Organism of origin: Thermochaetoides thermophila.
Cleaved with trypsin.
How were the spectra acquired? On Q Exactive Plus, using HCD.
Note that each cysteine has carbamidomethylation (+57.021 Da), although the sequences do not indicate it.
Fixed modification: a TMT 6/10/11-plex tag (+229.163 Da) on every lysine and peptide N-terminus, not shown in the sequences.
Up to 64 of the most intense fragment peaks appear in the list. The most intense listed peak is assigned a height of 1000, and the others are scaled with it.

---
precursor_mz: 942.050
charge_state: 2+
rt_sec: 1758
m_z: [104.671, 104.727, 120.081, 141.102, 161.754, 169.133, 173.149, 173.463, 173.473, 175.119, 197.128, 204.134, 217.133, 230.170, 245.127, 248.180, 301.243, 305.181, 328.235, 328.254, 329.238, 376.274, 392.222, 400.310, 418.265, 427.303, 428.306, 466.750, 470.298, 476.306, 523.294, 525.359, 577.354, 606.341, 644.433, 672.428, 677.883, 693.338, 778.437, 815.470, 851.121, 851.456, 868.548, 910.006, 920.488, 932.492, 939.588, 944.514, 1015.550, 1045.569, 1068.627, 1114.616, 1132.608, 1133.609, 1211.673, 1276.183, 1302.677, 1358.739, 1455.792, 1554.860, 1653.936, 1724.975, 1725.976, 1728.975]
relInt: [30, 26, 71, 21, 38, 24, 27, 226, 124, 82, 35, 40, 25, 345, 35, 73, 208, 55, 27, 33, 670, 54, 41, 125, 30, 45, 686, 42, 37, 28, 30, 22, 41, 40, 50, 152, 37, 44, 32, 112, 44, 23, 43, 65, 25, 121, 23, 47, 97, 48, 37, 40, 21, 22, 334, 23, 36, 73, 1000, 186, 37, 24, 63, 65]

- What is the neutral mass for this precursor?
  Neutral mass = 2 × (m/z − 1.00728) = 1882.085 Da.

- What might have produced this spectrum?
  VVPFPVAESQAALVAR (0.99)

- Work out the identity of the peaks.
  175.119 -> y1 | 815.470 -> y8 | 944.514 -> y9 | 1015.550 -> y10 | 1114.616 -> y11 | 1211.673 -> y12 | 606.341 -> y12++ | 1358.739 -> y13 | 1455.792 -> y14 | 1554.860 -> y15 | 329.238 -> b1 | 428.306 -> b2 | 525.359 -> b3 | 672.428 -> b4 | 868.548 -> b6 | 939.588 -> b7 | 1068.627 -> b8 | 301.243 -> a1 | 400.310 -> a2 | 644.433 -> a4 | 169.133 -> internal-VP-CO | 197.128 -> internal-VP | 217.133 -> internal-PF-CO | 245.127 -> internal-PF | 120.081 -> immonium F | 230.170 -> whole tag